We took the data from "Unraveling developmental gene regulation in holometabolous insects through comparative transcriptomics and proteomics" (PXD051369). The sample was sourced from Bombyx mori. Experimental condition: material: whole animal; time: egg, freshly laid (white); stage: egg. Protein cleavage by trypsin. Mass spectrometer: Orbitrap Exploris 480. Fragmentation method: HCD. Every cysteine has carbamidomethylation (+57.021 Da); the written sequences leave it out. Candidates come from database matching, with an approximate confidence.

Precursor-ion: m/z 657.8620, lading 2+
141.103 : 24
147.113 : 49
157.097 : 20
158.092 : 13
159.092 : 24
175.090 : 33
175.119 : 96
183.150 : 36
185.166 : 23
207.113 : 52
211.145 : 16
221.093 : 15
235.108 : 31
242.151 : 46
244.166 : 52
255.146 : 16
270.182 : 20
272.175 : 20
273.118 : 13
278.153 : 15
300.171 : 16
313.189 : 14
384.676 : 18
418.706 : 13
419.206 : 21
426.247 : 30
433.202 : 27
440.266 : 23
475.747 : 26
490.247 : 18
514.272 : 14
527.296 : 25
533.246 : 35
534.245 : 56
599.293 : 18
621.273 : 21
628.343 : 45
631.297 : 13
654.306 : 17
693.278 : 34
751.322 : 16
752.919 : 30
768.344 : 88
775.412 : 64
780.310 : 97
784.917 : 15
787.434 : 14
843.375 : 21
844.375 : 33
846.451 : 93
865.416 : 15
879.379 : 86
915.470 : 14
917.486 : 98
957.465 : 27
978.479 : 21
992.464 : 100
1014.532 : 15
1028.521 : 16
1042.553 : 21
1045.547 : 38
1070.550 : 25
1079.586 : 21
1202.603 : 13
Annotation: y1 +R = 175.12; y2 +P = 272.18; y4 +PA = 440.27; y5 +S = 527.30; y6 +T = 628.34; y7 +F = 775.41; y8 +A = 846.45; y9 +A = 917.49; y10 +Q = 1045.55; b2 +GV = 157.10; b3 +L = 270.18; y1-NH3 = 158.09; y2-NH3 = 255.15; y10-NH3 = 1028.52; y10-H2O^2+ = 514.27; int. LQA = 313.19
Hits:
#1 GVLQAAFTSPAPR (0.99)
Modified residues: none; Formula: C59H95N17O17; Precursor error: +0.2 ppm; Explained intensity: 30%; Order not fixed by the main ion series: G1-V2, P10-A11
Apparently also in the isolation window: FSPNHANPIIVSCGWDR, charge 3, m/z 657.32; its peaks: b2 = 235.11; y4 = 533.25; b6 = 654.31; y5 = 693.28; b7 = 768.34; y6 = 780.31; y7 = 879.38; b9 = 978.48; y8 = 992.46; y10 = 1202.60